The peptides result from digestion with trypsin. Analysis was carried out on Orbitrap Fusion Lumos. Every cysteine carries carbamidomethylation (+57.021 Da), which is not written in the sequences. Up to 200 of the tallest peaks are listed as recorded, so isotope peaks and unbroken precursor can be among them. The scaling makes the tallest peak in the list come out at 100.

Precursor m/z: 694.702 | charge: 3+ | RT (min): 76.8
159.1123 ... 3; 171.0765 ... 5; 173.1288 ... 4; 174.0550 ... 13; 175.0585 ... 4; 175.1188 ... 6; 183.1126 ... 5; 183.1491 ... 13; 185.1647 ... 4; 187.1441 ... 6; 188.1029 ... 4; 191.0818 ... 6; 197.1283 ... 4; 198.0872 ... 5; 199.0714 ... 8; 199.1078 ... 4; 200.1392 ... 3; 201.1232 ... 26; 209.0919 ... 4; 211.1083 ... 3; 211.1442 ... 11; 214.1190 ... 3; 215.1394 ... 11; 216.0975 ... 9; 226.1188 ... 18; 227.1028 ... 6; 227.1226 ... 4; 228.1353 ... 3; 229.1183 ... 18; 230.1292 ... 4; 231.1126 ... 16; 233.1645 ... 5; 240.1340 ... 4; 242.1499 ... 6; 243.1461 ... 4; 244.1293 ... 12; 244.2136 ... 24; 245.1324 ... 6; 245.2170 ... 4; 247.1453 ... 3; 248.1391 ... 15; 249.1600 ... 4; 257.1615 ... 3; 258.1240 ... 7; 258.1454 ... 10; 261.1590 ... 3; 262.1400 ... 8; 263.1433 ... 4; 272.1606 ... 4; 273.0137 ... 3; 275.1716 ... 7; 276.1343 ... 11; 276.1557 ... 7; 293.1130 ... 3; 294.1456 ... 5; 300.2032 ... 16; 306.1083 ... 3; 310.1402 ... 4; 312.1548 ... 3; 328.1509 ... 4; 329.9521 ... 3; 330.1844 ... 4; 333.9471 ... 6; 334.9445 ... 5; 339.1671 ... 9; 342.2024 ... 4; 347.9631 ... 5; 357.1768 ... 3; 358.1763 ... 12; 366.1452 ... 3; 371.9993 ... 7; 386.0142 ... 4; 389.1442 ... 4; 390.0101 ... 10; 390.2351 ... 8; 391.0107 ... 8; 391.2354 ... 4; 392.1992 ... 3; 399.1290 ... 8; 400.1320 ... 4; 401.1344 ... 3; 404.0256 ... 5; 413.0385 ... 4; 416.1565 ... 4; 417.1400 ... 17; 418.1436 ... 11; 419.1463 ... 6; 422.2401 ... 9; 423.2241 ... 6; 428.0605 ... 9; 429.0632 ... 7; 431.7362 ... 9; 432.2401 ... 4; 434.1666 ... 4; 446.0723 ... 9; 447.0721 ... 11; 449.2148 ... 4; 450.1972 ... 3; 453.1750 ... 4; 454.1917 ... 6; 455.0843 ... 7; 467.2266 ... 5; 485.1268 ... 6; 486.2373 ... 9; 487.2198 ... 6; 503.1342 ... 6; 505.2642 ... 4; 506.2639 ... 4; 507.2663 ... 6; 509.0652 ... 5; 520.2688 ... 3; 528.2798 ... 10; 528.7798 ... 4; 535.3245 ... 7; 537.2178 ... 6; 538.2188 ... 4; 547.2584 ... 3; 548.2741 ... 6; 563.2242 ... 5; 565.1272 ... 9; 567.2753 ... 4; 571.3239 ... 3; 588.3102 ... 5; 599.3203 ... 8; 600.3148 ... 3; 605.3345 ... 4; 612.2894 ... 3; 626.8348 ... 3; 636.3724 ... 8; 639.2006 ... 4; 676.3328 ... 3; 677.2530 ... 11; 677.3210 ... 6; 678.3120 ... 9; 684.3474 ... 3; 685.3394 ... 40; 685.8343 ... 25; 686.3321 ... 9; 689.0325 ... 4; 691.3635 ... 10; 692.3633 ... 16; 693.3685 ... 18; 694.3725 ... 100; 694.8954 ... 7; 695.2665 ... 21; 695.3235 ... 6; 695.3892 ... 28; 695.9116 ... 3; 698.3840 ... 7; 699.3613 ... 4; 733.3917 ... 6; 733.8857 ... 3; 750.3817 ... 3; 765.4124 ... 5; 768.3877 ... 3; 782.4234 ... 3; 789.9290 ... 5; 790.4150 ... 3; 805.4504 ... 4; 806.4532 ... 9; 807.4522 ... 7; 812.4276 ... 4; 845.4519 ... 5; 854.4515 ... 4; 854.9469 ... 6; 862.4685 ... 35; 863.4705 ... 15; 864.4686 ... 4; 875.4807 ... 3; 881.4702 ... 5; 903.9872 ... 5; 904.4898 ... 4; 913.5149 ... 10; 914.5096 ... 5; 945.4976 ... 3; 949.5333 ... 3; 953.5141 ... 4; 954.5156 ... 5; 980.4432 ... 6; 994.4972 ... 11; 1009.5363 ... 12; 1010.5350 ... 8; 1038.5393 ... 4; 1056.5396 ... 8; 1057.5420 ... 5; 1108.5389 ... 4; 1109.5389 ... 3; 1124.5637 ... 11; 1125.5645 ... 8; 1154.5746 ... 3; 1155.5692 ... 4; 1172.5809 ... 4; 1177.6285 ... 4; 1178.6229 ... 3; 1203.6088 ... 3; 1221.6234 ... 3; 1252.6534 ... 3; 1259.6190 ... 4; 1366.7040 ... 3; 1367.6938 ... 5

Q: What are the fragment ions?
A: 275.1716 y2 +QK, 422.2401 y3 +F, 535.3245 y4 +L, 636.3724 y5 +T, 765.4124 y6 +E, 862.4685 y7 +P, 431.7362 y7^2, 1009.5363 y8 +F, 1124.5637 y9 +D, 1252.6534 y10 +K, 626.8348 y10^2, 1366.7040 y11 +N, 733.3917 y12^2 +V, 789.9290 y13^2 +L, 854.4515 y14^2 +E, 903.9872 y15^2 +V, 276.1343 b2 +QF, 257.1615 y2-18, 258.1454 y2-17, 423.2241 y7-17^2, 258.1240 b2-18, 358.1763 b3-17, 486.2373 b4-18, 487.2198 b4-17, 599.3203 b5-18, 698.3840 b6-18, 812.4276 b7-18, 1056.5396 b9-17, 528.2798 b9-18^2, 1203.6088 b10-17, 248.1391 a2, 689.0325 p-17^3, 310.1402 int(PET-18), 328.1509 int(PET), 342.2024 int(VEL), 432.2401 y7^2 iso1, 528.7798 b9-18^2 iso1, 854.9469 y14^2 iso1, 863.4705 y7 iso1, 864.4686 y7 iso2, 904.4898 y15^2 iso1, 1010.5350 y8 iso1, 1057.5420 b9-17 iso1, 1125.5645 y9 iso1

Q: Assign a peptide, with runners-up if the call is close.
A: QFVELVNKDFPETLFQK
Match confidence: confident, 99%
Could also be: none